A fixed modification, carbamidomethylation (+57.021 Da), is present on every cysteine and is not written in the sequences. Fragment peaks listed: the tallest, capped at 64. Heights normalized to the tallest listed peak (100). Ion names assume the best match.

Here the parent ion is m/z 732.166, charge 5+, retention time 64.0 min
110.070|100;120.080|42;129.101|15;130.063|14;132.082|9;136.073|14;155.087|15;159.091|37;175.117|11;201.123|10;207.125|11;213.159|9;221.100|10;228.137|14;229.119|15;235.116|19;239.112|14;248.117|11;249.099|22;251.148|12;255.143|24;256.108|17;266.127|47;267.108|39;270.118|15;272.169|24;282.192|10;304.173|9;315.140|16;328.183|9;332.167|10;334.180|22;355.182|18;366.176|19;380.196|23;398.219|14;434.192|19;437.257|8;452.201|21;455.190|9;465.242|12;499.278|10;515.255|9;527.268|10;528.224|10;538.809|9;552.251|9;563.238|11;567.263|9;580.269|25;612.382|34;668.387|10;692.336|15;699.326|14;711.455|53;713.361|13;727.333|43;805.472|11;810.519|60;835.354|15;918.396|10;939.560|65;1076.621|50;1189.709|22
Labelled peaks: {"110.070": "imm(H)", "120.080": "imm(F)", "159.091": "imm(W)", "175.117": "y1", "201.123": "internal EV-CO", "213.159": "internal VL", "228.137": "internal NL", "229.119": "internal EV", "239.112": "internal HE-CO", "248.117": "b2-H2O", "249.099": "b2-NH3", "255.143": "y2-NH3", "266.127": "b2", "267.108": "internal HE", "272.169": "y2", "366.176": "internal HEV", "398.219": "internal FLH", "434.192": "b3-H2O", "452.201": "b3", "455.190": "internal HSTE", "465.242": "internal HEVV", "538.809": "y9^2", "563.238": "b4-NH3", "580.269": "b4", "612.382": "y5", "711.455": "y6", "727.333": "b5", "810.519": "y7", "918.396": "b15^2", "939.560": "y8", "1076.621": "y9", "1189.709": "y10"}
Sequence: HQWQFPPHSTEADCNLWSVFLHEVVLNIPR
P(correct): 0.90
Modified residues: only the fixed ones | Molecular formula: C168H242N46O45S | Monoisotopic mass: 3655.7783 Da | Intensity explained: 69% | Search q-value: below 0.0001

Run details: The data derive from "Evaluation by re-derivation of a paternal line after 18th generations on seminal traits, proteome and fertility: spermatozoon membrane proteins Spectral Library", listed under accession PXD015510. Source species: Oryctolagus cuniculus cuniculus. Conditions of this sample: strain: paternal line R; material: spermatozoa. Protease for the digest: trypsin. The instrument in this experiment was TripleTOF 5600.